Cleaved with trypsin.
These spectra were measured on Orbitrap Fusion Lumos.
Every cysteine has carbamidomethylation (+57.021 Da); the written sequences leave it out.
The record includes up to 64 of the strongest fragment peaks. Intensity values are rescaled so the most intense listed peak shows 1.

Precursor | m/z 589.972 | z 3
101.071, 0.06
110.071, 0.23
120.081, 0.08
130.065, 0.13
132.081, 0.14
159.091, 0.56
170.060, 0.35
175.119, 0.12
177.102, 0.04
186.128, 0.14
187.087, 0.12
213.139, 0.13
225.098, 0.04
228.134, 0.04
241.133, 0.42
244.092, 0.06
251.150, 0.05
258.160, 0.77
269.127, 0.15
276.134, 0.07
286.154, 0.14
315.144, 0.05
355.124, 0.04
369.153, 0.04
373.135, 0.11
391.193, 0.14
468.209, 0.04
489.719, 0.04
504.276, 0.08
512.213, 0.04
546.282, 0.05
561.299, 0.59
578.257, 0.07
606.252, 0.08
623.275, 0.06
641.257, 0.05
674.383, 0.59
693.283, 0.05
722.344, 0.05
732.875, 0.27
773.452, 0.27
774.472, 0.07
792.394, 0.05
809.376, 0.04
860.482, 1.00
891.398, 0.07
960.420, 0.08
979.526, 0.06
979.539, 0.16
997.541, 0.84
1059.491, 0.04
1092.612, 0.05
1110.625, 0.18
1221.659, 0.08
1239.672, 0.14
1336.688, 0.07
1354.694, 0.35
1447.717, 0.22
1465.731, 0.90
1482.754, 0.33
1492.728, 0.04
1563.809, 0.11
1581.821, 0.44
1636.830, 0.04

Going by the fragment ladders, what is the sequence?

Precursor m/z 589.972, charge 3+, neutral mass 1766.894 Da.

y ladder, read from the C-terminal end, beginning with water plus a proton (19.018):
y1 175.119: +156.101 = R
y3 391.193: +216.074 = tentatively D + T, or E + S, order unknown
y4 504.276: +113.083 = L/I
y5 561.299: +57.023 = G
y6 674.383: +113.084 = L/I
y7 773.452: +99.069 = V
y8 860.482: +87.030 = S
y9 997.541: +137.059 = H
y10 1110.625: +113.084 = L/I
y11 1239.672: +129.047 = E
y12 1354.694: +115.022 = D
y13 1482.754: +128.060 = Q
y14 1581.821: +99.067 = V
Gap between the last y ion and the whole peptide (MH+): 186.08 = W

Combined: WVQDELHSVLGL[gap 216.074]R. These steps give only the mass of each gap. Each L may be isoleucine.

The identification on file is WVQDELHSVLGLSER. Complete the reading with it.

SE weighs 216.075, for the gap of 216.074.
Whole peptide: calculated 1766.895 Da, measured 1766.894.

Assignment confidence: 99%
Peaks accounted for: y1 +R (175.119), y3 +SE (391.193), y4 +L (504.276), y5 +G (561.299), y6 +L (674.383), y7 +V (773.452), y8 +S (860.482), y9 +H (997.541), y10 +L (1110.625), y11 +E (1239.672), y12 +D (1354.694), y13 +Q (1482.754), y14 +V (1581.821), b2 +WV (286.154), b13^2 (732.875), y9-18 (979.526), y10-18 (1092.612), y11-18 (1221.659), y12-18 (1336.688), y13-17 (1465.731), y14-18 (1563.809), b4-17 (512.213), b5-17 (641.257), b7-17 (891.398), b8-17^2 (489.719), b13-17 (1447.717), a2 (258.160), int. HS (225.098), int. VQ (228.134), int. QD (244.092), int. LH (251.150), int. QDE-18 (355.124), int. QDE (373.135), imm Q (101.071), imm H (110.071), imm W (159.091)